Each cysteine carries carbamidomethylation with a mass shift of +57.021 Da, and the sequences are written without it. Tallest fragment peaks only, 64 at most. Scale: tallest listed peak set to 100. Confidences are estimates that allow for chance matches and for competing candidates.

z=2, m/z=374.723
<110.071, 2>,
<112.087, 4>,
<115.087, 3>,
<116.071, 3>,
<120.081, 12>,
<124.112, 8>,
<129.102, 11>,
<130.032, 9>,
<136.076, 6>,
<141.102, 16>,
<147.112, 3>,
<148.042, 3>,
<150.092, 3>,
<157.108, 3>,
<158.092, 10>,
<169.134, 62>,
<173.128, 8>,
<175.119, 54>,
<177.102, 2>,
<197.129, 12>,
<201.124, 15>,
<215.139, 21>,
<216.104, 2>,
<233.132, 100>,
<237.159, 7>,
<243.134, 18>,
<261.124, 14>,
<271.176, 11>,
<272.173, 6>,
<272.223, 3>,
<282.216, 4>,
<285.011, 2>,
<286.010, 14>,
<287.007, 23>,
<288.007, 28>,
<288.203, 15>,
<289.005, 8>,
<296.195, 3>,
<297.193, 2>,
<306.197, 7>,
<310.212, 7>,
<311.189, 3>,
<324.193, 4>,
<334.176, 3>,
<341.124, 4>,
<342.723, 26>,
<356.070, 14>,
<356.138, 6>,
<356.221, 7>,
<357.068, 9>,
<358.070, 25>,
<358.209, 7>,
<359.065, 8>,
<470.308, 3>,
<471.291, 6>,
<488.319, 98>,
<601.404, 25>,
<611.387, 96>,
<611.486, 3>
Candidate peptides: {"M(ox)LKAAAK": "85%", "anything else": "15%"}
Calculated mass: 747.4313 Da | Matched intensity: 36% | Backbone bonds with an ion: 3 of 6 | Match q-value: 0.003 | Precursor neutral mass: 747.431 Da | Order not shown by the fragments: K3-A6
Fragment annotation:
<110.071, 2> = ?,
<112.087, 4> = ?,
<115.087, 3> = ?,
<116.071, 3> = ?,
<120.081, 12> = ?,
<124.112, 8> = ?,
<129.102, 11> = y1-H2O,
<130.032, 9> = ?,
<136.076, 6> = ?,
<141.102, 16> = ?,
<147.112, 3> = y1,
<148.042, 3> = ?,
<150.092, 3> = ?,
<157.108, 3> = ?,
<158.092, 10> = ?,
<169.134, 62> = ?,
<173.128, 8> = ?,
<175.119, 54> = ?,
<177.102, 2> = ?,
<197.129, 12> = b2-CH4SO,
<201.124, 15> = y2-NH3,
<215.139, 21> = ?,
<216.104, 2> = ?,
<233.132, 100> = a2,
<237.159, 7> = ?,
<243.134, 18> = ?,
<261.124, 14> = b2,
<271.176, 11> = y3-H2O,
<272.173, 6> = ?,
<272.223, 3> = ?,
<282.216, 4> = ?,
<285.011, 2> = ?,
<286.010, 14> = ?,
<287.007, 23> = ?,
<288.007, 28> = ?,
<288.203, 15> = ?,
<289.005, 8> = ?,
<296.195, 3> = ?,
<297.193, 2> = ?,
<306.197, 7> = ?,
<310.212, 7> = ?,
<311.189, 3> = ?,
<324.193, 4> = ?,
<334.176, 3> = ?,
<341.124, 4> = ?,
<342.723, 26> = parent-CH4SO^2,
<356.070, 14> = ?,
<356.138, 6> = ?,
<356.221, 7> = ?,
<357.068, 9> = ?,
<358.070, 25> = ?,
<358.209, 7> = ?,
<359.065, 8> = ?,
<470.308, 3> = ?,
<471.291, 6> = y5-NH3,
<488.319, 98> = y5,
<601.404, 25> = y6,
<611.387, 96> = ?,
<611.486, 3> = ?

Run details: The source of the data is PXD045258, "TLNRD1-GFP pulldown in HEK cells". Source organism: Homo sapiens. Sample conditions: strain: HEK293T; material: cell lysate; genotype: transient expression of GFP-TLNRD1; treatment: GFP-TLNRD1 bait; medium: DMEM with 10% fetal bovine serum; extract: GFP-Trap pulldown. The digesting enzyme was trypsin. The instrument was Orbitrap Fusion Lumos, and the fragmentation method was HCD.